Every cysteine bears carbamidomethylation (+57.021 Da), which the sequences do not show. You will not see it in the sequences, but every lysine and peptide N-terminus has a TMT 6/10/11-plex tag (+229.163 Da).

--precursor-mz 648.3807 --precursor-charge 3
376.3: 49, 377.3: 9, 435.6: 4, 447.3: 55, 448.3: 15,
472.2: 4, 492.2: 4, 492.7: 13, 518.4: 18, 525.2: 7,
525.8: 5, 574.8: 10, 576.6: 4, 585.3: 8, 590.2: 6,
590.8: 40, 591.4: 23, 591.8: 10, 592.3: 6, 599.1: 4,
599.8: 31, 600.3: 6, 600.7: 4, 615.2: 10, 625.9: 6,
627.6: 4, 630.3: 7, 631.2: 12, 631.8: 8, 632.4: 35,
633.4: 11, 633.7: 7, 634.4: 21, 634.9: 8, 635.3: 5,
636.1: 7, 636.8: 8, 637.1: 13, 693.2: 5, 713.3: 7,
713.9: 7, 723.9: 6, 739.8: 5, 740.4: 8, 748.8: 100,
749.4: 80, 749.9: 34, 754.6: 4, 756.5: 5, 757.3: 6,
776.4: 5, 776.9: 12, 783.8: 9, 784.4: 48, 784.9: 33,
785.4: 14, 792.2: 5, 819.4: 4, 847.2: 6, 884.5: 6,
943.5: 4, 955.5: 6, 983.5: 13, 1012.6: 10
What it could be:
- NNLGELINTLNAAK	90%
Chemical formula: C79[13C]8H149N21[15N]2O26
Calculated mass: 1942.1253 Da
Intensity explained: 47%
Bonds covered: 7 of 13
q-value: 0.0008
Protein: Triosephosphate isomerase (TPI1, Q5E956)
Position in protein: 20-33
Species: Bos taurus
Peak labels: 376.3 [y1+], 447.3 [y2+], 518.4 [y3+], 632.4 [y4+], 757.3 [b5+], 983.5 [b7+], 492.7 [b7++], 599.8 [b9++], 748.8 [b12++], 784.4 [b13++], 590.8 [b9-H2O++], 377.3 [y1+ M+1], 448.3 [y2+ M+1], 633.4 [y4+ M+1]

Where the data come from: Species listed for the study: Homo sapiens and Bos taurus. Recorded for this sample: material: eye lens; extract: tryptic peptides, high-pH reversed-phase fraction; fraction: 4. Digestion was done with trypsin. Peptides were fragmented with CID and the spectra were recorded on Orbitrap Fusion Lumos. Fragment tolerance: 0.5 m/z.